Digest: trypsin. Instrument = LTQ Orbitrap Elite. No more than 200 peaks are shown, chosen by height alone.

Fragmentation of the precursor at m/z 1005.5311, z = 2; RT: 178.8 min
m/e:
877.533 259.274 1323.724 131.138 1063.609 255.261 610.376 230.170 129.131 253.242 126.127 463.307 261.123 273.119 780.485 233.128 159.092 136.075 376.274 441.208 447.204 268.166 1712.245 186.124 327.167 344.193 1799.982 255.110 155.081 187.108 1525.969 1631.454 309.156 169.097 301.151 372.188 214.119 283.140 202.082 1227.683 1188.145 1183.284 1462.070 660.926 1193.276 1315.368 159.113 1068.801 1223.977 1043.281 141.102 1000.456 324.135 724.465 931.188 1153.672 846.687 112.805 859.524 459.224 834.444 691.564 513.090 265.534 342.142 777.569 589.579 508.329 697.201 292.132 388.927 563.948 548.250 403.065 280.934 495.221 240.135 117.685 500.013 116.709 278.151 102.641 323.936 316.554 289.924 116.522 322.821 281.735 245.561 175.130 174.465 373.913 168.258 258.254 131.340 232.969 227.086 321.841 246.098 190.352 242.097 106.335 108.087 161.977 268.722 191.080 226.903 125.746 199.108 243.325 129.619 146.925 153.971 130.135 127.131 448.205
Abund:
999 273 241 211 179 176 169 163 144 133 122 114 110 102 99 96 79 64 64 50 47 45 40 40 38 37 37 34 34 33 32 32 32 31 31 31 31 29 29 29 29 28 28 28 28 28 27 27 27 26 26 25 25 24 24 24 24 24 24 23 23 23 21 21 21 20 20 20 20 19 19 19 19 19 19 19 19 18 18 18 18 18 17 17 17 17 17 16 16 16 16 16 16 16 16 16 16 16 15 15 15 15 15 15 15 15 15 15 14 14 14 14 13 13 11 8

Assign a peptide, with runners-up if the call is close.
ASNVSVEPYWPGLFSK[+229.1629]
ID confidence: very strong, 99%

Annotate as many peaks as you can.
126.13 (reporter ion) | 127.13 (reporter ion) | 129.13 (reporter ion) | 130.14 (reporter ion) | 131.14 (reporter ion) | 136.08 (immonium Y) | 155.08 (internal PG) | 159.09 (immonium W) | 159.11 (internal VS-CO) | 169.10 (internal VS-H2O) | 186.12 (internal NV-CO) | 187.11 (internal VS) | 202.08 (internal SN) | 214.12 (internal NV) | 230.17 (intact tag) | 233.13 (internal PY-CO) | 255.11 (b3-H2O) | 261.12 (internal PY) | 268.17 (internal PGL) | 273.12 (b3) | 283.14 (internal SNV-H2O) | 301.15 (internal SNV) | 344.19 (a4) | 372.19 (b4) | 376.27 (y1) | 441.21 (b5-H2O) | 447.20 (internal PYW) | 448.21 (internal PYW 13C) | 459.22 (b5) | 463.31 (y2) | 610.38 (y3) | 780.49 (y5) | 859.52 (y6-H2O) | 877.53 (y6) | 1063.61 (y7) | 1323.72 (y9)

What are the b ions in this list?
b3, b4 and b5.

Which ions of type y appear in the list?
y1, y2, y3, y5, y6, y7 and y9.

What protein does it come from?
Large ribosomal subunit protein P1 (MGAL_10B003333, A0A8B6BTE6), residues 34 to 49.